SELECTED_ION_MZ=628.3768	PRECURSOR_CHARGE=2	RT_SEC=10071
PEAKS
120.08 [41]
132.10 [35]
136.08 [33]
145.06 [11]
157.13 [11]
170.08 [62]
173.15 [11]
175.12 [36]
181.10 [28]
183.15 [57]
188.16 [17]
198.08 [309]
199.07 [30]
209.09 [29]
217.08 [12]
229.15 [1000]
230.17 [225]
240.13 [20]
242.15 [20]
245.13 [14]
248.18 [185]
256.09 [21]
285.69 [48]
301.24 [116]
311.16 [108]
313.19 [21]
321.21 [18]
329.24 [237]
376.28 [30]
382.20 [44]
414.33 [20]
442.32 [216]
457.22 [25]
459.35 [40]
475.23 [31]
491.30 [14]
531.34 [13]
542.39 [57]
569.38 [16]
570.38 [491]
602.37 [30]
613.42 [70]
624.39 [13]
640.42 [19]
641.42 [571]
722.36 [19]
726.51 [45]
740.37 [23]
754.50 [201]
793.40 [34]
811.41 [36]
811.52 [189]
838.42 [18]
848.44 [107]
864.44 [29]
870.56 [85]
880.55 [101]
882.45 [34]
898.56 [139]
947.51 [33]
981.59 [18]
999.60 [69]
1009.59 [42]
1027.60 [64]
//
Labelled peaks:
mz,ion
132.10,y1 +I
229.15,y2 +P
329.24,b1 +(tmt)-V
442.32,b2 +L
570.38,b3 +Q
641.42,b4 +A
754.50,b5 +L
811.52,b6 +G
898.56,b7 +S
1027.60,b8 +E
624.39,b4-NH3
880.55,b7-H2O
1009.59,b8-H2O
301.24,a1
414.33,a2
542.39,a3
613.42,a4
726.51,a5
870.56,a7
999.60,a8
145.06,int(GS)
199.07,int(SE-H2O)
217.08,int(SE)
242.15,int(LQ)
313.19,int(LQA)
230.17,intact tag
Ranked matches: {"(tmt)-VLQALGSEPI": "99%"}
Molecular formula: C54[13C]4H99N12[15N]O17; Monoisotopic mass: 1254.7386 Da; Intensity explained: 71%; Bonds covered: 9 of 9; Protein match: Unconventional myosin-Ic (MYO1C, O00159); Protein positions: 910-919; Species: Homo sapiens; Residues the ladder does not order: none

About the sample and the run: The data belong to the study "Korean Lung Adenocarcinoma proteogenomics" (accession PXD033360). Species of origin: Homo sapiens. The sample: material: lung tissue; clinical group: never-smoker lung adenocarcinoma without EGFR or ALK alteration; extract: tryptic peptides, high-pH reversed-phase fraction, global proteome; fraction: 5. The peptides result from digestion with trypsin. Spectra were recorded on Q Exactive using HCD fragmentation.